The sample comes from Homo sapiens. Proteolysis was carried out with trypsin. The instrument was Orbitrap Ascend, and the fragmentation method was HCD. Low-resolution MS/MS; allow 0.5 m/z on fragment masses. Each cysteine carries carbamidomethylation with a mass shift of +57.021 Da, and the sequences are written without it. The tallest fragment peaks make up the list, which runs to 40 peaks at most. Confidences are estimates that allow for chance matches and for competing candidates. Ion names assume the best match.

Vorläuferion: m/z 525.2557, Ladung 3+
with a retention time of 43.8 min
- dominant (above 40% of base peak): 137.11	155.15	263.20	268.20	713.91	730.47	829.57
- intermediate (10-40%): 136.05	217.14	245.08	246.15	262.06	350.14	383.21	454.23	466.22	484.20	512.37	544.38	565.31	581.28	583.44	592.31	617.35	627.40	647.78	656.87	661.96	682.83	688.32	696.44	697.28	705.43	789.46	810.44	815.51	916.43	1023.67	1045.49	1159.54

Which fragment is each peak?
155.15 is y1 | 268.20 is y2 | 383.21 is y3 | 454.23 is y4 | 617.35 is y5 | 730.47 is y6 | 829.57 is y7 | 484.20 is y8(2+) | 1023.67 is y9 | 512.37 is y9(2+) | 592.31 is y10(2+) | 656.87 is y11(2+) | 713.91 is y12(2+) | 262.06 is b2 | 137.11 is y1-H2O | 583.44 is y10-H2O(2+) | 245.08 is b2-NH3 | 136.05 is imm. Y

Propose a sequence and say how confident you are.
FNECGHVLYADIK[Label:13C(6)15N(2)]
Estimated probability: 99%

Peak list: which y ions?
y1, y2, y3, y4, y5, y6, y7, y8, y9, y10, y11 and y12.

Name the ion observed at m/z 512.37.
The peak at m/z 512.37 is the ion y9(2+), which here means the last 9 residues (GHVLYADIK), charge 2+.

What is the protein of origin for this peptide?
Heterogeneous nuclear ribonucleoprotein M (HNRNPM, P52272), residues 673 to 685.

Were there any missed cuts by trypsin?
None.